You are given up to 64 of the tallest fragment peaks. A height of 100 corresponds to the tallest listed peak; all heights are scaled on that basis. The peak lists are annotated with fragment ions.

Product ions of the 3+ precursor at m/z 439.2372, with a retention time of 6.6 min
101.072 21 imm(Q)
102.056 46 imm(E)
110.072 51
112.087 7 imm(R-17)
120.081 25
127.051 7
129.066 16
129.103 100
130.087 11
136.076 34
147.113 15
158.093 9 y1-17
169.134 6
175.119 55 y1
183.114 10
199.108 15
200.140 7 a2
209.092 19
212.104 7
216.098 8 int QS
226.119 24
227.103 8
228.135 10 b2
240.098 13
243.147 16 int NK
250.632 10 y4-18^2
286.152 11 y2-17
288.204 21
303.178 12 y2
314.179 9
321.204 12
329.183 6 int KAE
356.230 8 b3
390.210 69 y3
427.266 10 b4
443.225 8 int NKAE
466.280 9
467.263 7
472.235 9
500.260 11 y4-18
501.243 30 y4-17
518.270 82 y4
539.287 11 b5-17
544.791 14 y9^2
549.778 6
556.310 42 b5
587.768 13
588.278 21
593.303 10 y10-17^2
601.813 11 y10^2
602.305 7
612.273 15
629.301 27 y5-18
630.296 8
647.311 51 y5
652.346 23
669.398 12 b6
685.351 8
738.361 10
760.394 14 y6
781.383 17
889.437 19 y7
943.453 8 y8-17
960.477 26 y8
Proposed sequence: LNKAEIEQSQR
Conf.: firm, 99%
PTMs: none; Elemental formula: C54H94N18O20; Calculated mass: 1314.6892 Da; Precursor mass error: +0.5 ppm; Explained intensity: 55%; Protein: Ras-related protein Rab-28 (RAB28, P51157); Protein's organism: Homo sapiens; Residues the ladder does not order: none

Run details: Taxonomy: Homo sapiens. Sample conditions: material: ejaculated spermatozoa. Cleavage enzyme: trypsin. MS2 fragmentation method: HCD.